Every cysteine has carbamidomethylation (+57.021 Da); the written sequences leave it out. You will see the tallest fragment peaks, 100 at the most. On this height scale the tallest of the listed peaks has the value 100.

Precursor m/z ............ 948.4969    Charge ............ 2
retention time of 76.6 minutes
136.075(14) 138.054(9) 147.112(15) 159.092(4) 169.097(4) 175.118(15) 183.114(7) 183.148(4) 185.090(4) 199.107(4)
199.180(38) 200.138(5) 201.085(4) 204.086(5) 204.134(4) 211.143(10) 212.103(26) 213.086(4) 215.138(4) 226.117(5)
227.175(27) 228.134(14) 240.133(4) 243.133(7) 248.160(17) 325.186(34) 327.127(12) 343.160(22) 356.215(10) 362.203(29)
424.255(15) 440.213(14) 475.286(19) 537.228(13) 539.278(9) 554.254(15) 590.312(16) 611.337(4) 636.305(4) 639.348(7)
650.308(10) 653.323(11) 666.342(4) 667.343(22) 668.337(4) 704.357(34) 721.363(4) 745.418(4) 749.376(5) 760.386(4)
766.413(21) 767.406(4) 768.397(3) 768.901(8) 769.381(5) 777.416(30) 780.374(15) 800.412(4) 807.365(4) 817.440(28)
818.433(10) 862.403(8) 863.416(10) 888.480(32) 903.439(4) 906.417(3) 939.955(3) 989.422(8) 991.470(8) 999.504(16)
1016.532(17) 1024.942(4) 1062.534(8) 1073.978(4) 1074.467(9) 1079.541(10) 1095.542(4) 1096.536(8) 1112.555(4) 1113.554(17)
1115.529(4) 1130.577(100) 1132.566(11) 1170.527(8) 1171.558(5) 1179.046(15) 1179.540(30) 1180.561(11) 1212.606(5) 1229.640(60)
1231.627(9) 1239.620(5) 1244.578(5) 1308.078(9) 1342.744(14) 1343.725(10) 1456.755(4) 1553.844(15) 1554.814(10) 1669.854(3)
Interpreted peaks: y10 = 1130.58, y11 = 1229.64, int. PNL = 325.19, y6 = 704.36, y8 = 888.48, y14^2+ = 777.42, y3 = 362.20, y7 = 817.44, int. PN = 212.10, b6 = 667.34, b3 = 343.16, b7 = 766.41, y4 = 475.29, y10-NH3 = 1113.55, y9 = 1016.53, y2 = 248.16, y9-NH3 = 999.50, y5 = 590.31, b5 = 554.25, y1 = 147.11, int. PNLV = 424.26, y14 = 1553.84, b2 = 228.13, b4 = 440.21, y12 = 1342.74, b5-NH3 = 537.23, int. NDP = 327.13, b10 = 1079.54, b8-NH3 = 863.42, b6-NH3 = 650.31, b9-NH3 = 991.47, y14-NH3^2+ = 768.90, b10-NH3 = 1062.53, a6 = 639.35, a2 = 200.14, b7-NH3 = 749.38, y11-NH3 = 1212.61, y13 = 1456.76, int. DP = 213.09, y7-NH3 = 800.41, y10-H2O = 1112.56, int. DP-CO = 185.09
Candidate peptides:
  LNDPNLVNQALNDINTK: confident
Modifications: none | Explained intensity: 63% | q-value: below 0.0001

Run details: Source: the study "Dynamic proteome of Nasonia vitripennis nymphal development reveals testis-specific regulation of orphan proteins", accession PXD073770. The analysed material came from Nasonia vitripennis. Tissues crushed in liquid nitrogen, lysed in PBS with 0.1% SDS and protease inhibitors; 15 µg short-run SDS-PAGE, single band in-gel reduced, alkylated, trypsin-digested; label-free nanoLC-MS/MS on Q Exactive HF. Digestion of the proteins employed trypsin. MS/MS acquired on Q Exactive HF.